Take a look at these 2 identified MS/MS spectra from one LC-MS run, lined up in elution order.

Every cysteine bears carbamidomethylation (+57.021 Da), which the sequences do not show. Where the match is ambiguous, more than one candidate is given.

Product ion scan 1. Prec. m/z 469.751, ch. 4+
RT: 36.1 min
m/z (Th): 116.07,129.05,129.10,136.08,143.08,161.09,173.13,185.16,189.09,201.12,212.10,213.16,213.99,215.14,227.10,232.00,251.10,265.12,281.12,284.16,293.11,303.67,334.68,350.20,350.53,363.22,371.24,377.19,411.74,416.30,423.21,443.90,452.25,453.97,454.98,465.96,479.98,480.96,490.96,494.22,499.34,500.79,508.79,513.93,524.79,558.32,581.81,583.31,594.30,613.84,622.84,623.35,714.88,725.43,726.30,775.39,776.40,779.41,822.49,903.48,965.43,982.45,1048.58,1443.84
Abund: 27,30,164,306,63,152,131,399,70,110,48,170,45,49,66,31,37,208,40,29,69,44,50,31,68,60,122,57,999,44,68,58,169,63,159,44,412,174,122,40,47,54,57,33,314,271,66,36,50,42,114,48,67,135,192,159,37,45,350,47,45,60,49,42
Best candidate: TSLEVSPNPEPPEKPVR
Confidence: 0.90
Elemental formula: C82H134N22O28; Bond coverage: 7 of 16; Organism: Homo sapiens; Order not fixed by the main ion series: T1-S2, L3-P7, P9-E10, P12-E13, P15-R17
Fragment ions:
a2 161.09
b2 189.09
b3-H2O 284.16
y9^3+ 350.20
y6^2+ 363.22
y3 371.24
y7^2+ 411.74
PPEK internal 452.25
y4 499.34
y9^2+ 524.79
y10^2+ 581.81
y13-NH3^2+ 714.88
y6 725.43
y7 822.49
y9 1048.58

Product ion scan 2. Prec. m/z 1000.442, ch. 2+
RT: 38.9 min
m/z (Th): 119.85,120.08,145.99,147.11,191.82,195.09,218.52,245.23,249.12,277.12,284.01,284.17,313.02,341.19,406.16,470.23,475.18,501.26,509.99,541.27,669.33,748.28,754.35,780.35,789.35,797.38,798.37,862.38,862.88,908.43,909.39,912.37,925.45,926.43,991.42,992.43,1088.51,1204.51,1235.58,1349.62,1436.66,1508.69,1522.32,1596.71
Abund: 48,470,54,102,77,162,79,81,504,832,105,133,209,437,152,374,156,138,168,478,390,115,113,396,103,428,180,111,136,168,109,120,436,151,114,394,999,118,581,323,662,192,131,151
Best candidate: FEQ[Deamidated]SASNFYQQQAEGHK
Confidence: 0.99
Elemental formula: C87H122N24O31; Bond coverage: 15 of 16; Organism: Homo sapiens; Order not fixed by the main ion series: F1-E2
Fragment ions:
immonium F 120.08
y1 147.11
GH internal 195.09
a2 249.12
b2 277.12
y2 284.17
y3 341.19
b3 406.16
y4 470.23
b4-H2O 475.18
y5 541.27
y6 669.33
b7-NH3 748.28
y13^2+ 754.35
y7-NH3 780.35
y14-NH3^2+ 789.35
y7 797.38
y15^2+ 862.38
y15^2+ isotope 862.88
y8-NH3 908.43
b8 912.37
y8 925.45
y9 1088.51
y10 1235.58
y11 1349.62
y12 1436.66

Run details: Species: Homo sapiens. The enzyme used for digestion was trypsin. Fragmentation mode: HCD.